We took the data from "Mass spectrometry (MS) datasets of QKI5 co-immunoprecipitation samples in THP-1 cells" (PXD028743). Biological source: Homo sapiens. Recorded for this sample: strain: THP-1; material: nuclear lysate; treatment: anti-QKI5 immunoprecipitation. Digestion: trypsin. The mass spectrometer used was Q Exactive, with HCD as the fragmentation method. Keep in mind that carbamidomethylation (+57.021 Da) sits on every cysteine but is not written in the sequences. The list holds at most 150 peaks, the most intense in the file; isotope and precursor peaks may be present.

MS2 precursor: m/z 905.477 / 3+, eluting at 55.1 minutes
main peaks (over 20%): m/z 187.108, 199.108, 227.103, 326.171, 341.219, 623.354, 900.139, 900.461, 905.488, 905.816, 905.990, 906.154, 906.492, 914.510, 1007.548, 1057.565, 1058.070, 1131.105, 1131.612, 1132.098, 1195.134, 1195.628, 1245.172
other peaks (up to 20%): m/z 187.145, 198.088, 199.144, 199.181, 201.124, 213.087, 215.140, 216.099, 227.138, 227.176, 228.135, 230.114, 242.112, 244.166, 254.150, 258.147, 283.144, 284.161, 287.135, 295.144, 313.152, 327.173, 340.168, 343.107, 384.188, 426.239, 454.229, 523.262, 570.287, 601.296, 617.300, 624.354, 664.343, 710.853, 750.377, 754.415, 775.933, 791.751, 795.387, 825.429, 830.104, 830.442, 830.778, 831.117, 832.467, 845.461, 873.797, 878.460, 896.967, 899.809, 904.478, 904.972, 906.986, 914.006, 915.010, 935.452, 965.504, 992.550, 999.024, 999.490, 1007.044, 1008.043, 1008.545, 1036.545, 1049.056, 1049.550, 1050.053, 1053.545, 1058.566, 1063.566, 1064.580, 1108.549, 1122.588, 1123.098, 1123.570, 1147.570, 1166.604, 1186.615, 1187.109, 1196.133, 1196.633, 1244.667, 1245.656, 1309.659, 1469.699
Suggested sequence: PEVQFTWYINNEQVRTARPPLR (prob. 90%)
Modified residues: none | Calculated mass: 2713.4089 Da | Matched intensity: 40% | Backbone bonds with an ion: 8 of 21 | Precursor neutral mass: 2713.409 Da | Termini: one end was not made by the enzyme
Annotation: 227.10: b2; 1007.55: y16^2 iso1; 1131.11: y18^2; 1058.07: y17^2 iso1; 1057.57: y17^2; 1195.63: y19^2 iso1; 1245.17: y20^2 iso1; 1195.13: y19^2; 1131.61: y18^2 iso1; 326.17: b3; 900.14: precursor-17^3 iso1; 199.11: a2; 914.51: y15^2 iso1; 914.01: y15^2; 1244.67: y20^2; 1058.57: y17^2 iso2; 1123.10: y18-17^2 iso1; 1196.13: y19^2 iso2; 1049.06: y17-17^2; 1007.04: y16^2; 454.23: b4; 1196.63: y19^2 iso3; 1186.62: y19-17^2; 1122.59: y18-17^2; 1049.55: y17-17^2 iso1; 1008.04: y16^2 iso2; 1187.11: y19-17^2 iso1; 899.81: precursor-17^3; 1050.05: y17-17^2 iso2; 1008.55: y16^2 iso3; 1108.55: b18-17^2; 915.01: y15^2 iso2; 601.30: b5; 832.47: y14^2; 775.93: y13^2; 327.17: b3 iso1; 426.24: a4